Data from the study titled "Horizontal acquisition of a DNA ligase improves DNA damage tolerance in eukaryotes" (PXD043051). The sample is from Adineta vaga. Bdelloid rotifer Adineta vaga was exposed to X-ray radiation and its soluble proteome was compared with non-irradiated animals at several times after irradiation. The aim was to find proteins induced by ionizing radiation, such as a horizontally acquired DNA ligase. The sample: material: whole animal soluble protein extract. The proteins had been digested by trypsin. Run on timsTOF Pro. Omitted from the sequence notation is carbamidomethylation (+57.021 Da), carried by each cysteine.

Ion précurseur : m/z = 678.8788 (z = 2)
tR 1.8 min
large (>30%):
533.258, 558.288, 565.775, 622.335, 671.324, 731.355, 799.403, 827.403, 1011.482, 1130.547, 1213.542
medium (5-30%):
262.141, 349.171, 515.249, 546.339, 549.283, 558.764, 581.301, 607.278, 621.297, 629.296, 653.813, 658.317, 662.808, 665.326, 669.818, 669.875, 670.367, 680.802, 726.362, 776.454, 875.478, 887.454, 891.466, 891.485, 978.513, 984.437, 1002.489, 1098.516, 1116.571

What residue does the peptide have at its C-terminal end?
Residue: lysine (K).

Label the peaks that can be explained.
549.283 b_10++
558.288 y_10++
581.301 b_5+
621.297 b_6-NH3+
622.335 y_11++
669.875 prec-H2O++
670.367 prec-NH3++
776.454 y_7+
891.485 y_8+
978.513 y_9+

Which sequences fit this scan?
IKHSDGKTETIK
Confidence in the match: 0.99